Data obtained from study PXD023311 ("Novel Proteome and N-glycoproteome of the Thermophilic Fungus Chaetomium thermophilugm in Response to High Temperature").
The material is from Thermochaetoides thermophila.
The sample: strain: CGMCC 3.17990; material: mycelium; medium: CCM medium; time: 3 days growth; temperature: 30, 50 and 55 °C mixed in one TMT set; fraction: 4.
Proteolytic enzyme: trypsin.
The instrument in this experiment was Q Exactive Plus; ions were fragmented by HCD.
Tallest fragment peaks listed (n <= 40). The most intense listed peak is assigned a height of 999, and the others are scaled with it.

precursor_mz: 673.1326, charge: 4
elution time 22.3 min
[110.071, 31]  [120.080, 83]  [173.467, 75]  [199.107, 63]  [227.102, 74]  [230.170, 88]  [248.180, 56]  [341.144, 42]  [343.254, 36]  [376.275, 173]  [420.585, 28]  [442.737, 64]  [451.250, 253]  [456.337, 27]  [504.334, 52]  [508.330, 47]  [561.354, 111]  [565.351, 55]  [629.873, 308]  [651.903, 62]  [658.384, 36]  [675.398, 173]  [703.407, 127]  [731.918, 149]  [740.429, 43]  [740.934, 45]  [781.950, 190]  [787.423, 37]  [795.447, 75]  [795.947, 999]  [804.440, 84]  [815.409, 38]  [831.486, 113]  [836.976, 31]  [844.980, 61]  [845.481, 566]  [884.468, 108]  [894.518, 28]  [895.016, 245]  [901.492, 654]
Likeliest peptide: (tmt)-IISDK(tmt)NEFGQVVPENGQK(tmt), 99%
Mods: a TMT 6/10/11-plex tag on the N-terminus, a TMT 6/10/11-plex tag on K5 and a TMT 6/10/11-plex tag on K18
Matched intensity: 83%
Bond coverage: 15 of 17
Measured neutral mass: 2688.501 Da
Order not fixed by the main ion series: S3-K5
Fragment matches: b10^2+ at 795.947, y6 at 901.492, b11^2+ at 845.481, b7^2+ at 629.873, y6^2+ at 451.250, b12^2+ at 895.016, y1 at 376.275, y4 at 675.398, b9^2+ at 731.918, b8^2+ at 703.407, y3 at 561.354, y6-NH3 at 884.468, cleaved tag at 230.170, y5 at 804.440, imm. F at 120.080, PE internal at 227.102, y6-NH3^2+ at 442.737, PE-CO internal at 199.107, b6^2+ at 565.351, y2 at 504.334, b5^2+ at 508.330, PEN internal at 341.144, b1 at 343.254, b2 at 456.337